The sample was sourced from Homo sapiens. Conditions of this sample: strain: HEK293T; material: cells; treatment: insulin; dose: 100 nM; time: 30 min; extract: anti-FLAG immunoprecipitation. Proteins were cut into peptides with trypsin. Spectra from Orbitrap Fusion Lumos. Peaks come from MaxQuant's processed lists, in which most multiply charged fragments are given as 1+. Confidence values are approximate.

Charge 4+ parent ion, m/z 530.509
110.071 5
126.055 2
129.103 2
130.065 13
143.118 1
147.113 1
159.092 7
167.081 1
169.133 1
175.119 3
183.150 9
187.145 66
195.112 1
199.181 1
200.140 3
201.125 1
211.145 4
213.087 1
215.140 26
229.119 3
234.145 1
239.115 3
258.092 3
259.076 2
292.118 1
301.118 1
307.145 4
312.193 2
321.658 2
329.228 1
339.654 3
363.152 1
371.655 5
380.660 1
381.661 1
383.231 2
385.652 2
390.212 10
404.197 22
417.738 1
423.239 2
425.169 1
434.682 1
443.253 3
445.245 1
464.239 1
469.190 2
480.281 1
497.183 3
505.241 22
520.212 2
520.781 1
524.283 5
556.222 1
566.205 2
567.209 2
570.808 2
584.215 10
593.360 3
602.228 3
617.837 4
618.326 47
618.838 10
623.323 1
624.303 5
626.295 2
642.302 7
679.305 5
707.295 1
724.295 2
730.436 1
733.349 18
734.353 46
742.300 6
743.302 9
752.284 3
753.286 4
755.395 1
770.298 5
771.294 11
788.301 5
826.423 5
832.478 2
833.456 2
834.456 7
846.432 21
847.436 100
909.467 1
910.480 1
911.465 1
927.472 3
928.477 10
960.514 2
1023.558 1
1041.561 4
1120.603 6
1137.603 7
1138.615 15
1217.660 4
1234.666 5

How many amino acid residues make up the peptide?
18 residues long.

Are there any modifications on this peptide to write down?
Yes. Modification entry: oxidation on M2 and carbamidomethylation on C17.

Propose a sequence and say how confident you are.
1. EM[Oxidation]THSWPPPLTAIHTPC[Carbamidomethyl]K (99%)

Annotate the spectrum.
y1 (147.113), y2 (307.145), y3 (404.197), y4 (505.241), y5 (642.302), y5 2+ (321.658), y6 (755.395), y7 (826.423), y8 (927.472), y8 2+ (464.239), y9 2+ (520.781), y10 (1137.603), y11 (1234.666), y11 2+ (617.837), b5 (602.228), b6 (788.301), y1-H2O (129.103), y5-H2O (624.303), y8-H2O (909.467), y10-NH3 (1120.603), b2-CH4SO (213.087), b2-H2O (259.076), b4-H2O (497.183), b5-H2O (584.215), b6-H2O (770.298), b6-H2O 2+ (385.652), PLT internal (312.193), PLTA internal (383.231), PPLTA internal (480.281), imm H (110.071), imm W (159.092)